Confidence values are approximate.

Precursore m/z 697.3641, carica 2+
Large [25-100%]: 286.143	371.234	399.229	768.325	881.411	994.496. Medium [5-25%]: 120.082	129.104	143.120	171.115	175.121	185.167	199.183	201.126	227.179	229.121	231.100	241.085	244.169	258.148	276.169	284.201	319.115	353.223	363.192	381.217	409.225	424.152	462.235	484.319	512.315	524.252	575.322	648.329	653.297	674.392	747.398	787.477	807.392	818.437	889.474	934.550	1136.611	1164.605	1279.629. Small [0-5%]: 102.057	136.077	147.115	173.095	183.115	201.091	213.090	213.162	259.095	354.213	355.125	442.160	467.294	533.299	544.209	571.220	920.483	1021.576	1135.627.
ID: EENSFLVLGETR
Assignment confidence: 0.99
Precursor mass error: +18.0 ppm | Matched intensity: 19% | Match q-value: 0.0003 | From protein: tRNA N6-adenosine threonylcarbamoyltransferase (tsaD, A0A9Q3SWW3) | Position in protein: 147-158 | Residues whose order the peaks leave open: G9-E10
Matched peaks:
* 175.121 = y(1)
* 276.169 = y(2)
* 462.235 = y(4)
* 575.322 = y(5)
* 674.392 = y(6)
* 787.477 = y(7)
* 934.550 = y(8)
* 1021.576 = y(9)
* 1135.627 = y(10)
* 259.095 = b(2)
* 241.085 = b(2)-18
* 355.125 = b(3)-18
* 442.160 = b(4)-18
* 102.057 = a(1)
* 231.100 = a(2)
* 120.082 = Imm-F
Apparently also in the isolation window: IDGLLIDEDYAR, 2+, precursor 696.85. Ions: b(2) 229.121, b(3) 286.143, b(4) 399.229, y(3) 409.225, b(5) 512.315, y(4) 524.252, y(5) 653.297, y(6) 768.325, y(7) 881.411, y(8) 994.496, y(10) 1164.605, y(11) 1279.629

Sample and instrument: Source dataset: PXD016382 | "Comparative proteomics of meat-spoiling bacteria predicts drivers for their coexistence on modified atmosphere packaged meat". The digest was prepared with trypsin. Spectra were acquired by HCD fragmentation; the instrument was Q Exactive HF-X.